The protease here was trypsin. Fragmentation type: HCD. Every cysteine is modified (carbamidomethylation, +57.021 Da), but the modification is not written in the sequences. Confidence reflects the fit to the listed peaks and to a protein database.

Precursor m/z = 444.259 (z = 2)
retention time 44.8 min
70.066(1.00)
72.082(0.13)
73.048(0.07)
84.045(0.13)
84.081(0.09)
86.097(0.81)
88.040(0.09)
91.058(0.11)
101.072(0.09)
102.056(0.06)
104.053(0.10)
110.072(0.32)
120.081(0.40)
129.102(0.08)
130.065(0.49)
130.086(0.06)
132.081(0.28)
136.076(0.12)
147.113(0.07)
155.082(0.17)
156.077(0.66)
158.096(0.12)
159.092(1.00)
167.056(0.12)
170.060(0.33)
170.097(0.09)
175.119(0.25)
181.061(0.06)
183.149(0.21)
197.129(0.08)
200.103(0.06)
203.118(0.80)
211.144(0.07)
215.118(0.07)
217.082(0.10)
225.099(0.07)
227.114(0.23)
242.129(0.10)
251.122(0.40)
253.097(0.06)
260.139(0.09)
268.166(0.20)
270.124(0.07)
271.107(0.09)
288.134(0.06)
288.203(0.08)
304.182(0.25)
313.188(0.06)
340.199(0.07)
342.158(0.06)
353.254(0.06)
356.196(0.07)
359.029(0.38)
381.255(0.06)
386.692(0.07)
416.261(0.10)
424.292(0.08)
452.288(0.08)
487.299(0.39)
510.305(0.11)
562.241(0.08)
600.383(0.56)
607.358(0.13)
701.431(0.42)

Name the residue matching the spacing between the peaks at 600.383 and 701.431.
The residue matching the gap of 101.048 is threonine (T), residue mass 101.048.

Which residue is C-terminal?
Arginine (R)

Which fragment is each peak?
84.045 (Q-NH3 immonium); 86.097 (L/I immonium); 101.072 (Q immonium); 159.092 (W immonium); 175.119 (y(1)); 260.139 (a(2)); 270.124 (b(2)-H2O); 288.134 (b(2)); 288.203 (y(2)); 313.188 (internal LAQ); 416.261 (y(3)); 487.299 (y(4)); 600.383 (y(5)); 701.431 (y(6))

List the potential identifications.
1. WTLAQLR 0.99